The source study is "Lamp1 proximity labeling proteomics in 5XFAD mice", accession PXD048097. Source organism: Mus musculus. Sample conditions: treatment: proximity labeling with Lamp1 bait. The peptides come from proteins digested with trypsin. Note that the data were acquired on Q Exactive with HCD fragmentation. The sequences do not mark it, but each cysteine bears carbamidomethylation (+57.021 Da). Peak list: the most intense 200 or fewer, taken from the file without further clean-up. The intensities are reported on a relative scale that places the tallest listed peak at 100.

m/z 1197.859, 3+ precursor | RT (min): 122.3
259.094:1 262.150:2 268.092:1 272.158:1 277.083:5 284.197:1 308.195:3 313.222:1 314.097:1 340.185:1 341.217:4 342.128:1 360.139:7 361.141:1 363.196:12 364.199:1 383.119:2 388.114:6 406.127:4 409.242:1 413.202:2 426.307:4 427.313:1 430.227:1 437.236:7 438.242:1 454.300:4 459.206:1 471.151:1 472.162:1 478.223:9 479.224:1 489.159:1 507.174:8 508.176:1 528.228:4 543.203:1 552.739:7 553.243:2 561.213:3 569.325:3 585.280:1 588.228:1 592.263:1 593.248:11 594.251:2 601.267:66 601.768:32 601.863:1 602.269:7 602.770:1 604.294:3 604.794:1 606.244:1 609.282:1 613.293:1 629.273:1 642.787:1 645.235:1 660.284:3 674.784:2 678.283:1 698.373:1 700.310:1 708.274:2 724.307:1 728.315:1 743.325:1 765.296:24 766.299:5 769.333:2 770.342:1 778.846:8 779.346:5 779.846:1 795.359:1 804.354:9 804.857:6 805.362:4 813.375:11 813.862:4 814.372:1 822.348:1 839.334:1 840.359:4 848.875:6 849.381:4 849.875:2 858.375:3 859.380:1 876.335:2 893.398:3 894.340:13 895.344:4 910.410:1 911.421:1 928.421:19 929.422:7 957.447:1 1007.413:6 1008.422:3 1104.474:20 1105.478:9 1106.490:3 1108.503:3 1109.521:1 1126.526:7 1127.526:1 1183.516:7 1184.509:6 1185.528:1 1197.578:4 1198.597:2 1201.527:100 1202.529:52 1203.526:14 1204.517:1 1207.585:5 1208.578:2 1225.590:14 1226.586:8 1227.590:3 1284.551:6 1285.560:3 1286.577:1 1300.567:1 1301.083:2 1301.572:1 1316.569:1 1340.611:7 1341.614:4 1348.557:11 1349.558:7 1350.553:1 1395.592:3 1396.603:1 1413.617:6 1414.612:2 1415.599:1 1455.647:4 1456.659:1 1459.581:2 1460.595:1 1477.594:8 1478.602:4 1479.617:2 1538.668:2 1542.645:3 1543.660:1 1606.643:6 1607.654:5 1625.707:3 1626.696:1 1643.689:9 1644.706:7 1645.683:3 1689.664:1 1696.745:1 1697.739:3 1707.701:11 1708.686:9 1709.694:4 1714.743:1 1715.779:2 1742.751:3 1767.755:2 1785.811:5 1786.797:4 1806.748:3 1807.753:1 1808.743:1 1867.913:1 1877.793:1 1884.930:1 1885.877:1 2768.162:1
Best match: LGLGIDEDDPTVDDTSAAVTEEM(ox)PPLEGDDDTSR (0.99)
Calculated mass: 3590.5578 Da
Cleavages seen: 26 of 33
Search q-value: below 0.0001
Protein match: Heat shock protein HSP 90-alpha (Hsp90aa1, P07901)
Position in protein: 695-728
Taxon: Mus musculus
Order not shown by the fragments: L1-L3, P10-T11, T15-A17, S33-R34
Fragment matches: 262.150 y2, 272.158 internal AVT, 277.083 internal EM(ox), 284.197 b3, 308.195 internal PPL, 313.222 a4, 340.185 internal PLE, 341.217 b4, 342.128 internal TEE-H2O, 360.139 internal TEE, 361.141 internal TEE iso1, 363.196 y3, 364.199 y3 iso1, 388.114 internal EEM(ox)-H2O, 406.127 internal EEM(ox), 413.202 internal DPTV, 426.307 a5, 427.313 a5 iso1, 437.236 internal PPLE, 438.242 internal PPLE iso1, 454.300 b5, 459.206 internal VTEE, 478.223 y4, 479.224 y4 iso1, 507.174 internal TEEM(ox), 508.176 internal TEEM(ox) iso1, 528.228 internal PTVDD, 552.739 y10^2, 553.243 y10^2 iso1, 569.325 b6, 592.263 y11-H2O^2, 593.248 y5, 594.251 y5 iso1, 601.267 y11^2, 601.768 y11^2 iso1, 602.269 y11^2 iso2, 602.770 y11^2 iso3, 609.282 internal PPLEGD, 629.273 internal PTVDDT, 642.787 y12-CH4SO^2, 674.784 y12^2, 698.373 b7, 708.274 y6, 765.296 y7, 766.299 y7 iso1, 876.335 y8-H2O, 894.340 y8, 895.344 y8 iso1, 910.410 b9-H2O, 911.421 b9-H2O iso1, 928.421 b9, 929.422 b9 iso1, 1007.413 y9, 1008.422 y9 iso1, 1104.474 y10, 1105.478 y10 iso1, 1106.490 y10 iso2, 1108.503 b11-H2O, 1126.526 b11, 1127.526 b11 iso1, 1183.516 y11-H2O, 1184.509 y11-H2O iso1, 1201.527 y11, 1202.529 y11 iso1, 1203.526 y11 iso2, 1207.585 b12-H2O, 1208.578 b12-H2O iso1, 1225.590 b12, 1226.586 b12 iso1, 1227.590 b12 iso2, 1340.611 b13, 1341.614 b13 iso1, 1348.557 y12, 1349.558 y12 iso1, 1350.553 y12 iso2, 1455.647 b14, 1456.659 b14 iso1, 1459.581 y13-H2O, 1460.595 y13-H2O iso1, 1477.594 y13, 1478.602 y13 iso1, 1479.617 y13 iso2, 1538.668 b15-H2O, 1542.645 y14-CH4SO, 1543.660 y14-CH4SO iso1, 1606.643 y14, 1607.654 y14 iso1, 1625.707 b16-H2O, 1643.689 y15-CH4SO, 1644.706 y15-CH4SO iso1, 1645.683 y31-H2O^2, 1689.664 y15-H2O, 1696.745 b17-H2O, 1707.701 y15, 1714.743 b17, 1742.751 y16-CH4SO, 1785.811 b18, 1806.748 y16, 1807.753 y16 iso1, 1808.743 y16 iso2, 1877.793 y17